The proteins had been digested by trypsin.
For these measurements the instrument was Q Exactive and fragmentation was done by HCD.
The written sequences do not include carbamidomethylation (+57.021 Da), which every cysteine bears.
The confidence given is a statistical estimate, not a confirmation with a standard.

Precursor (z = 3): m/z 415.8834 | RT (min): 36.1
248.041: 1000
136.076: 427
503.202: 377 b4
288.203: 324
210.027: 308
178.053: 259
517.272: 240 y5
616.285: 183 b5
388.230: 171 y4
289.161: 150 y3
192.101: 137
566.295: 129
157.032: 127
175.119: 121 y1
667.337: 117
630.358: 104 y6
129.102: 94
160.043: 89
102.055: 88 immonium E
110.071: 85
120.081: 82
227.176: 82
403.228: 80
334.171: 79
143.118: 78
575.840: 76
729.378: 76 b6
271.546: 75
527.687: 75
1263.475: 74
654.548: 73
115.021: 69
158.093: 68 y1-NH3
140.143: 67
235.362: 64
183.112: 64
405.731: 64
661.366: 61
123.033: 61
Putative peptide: RGCELLEVGGR (99%)
Share of listed intensity explained: 27%
Bonds covered: 6 of 10
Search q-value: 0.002
Precursor neutral mass: 1244.628 Da
Order not shown by the fragments: R1-E4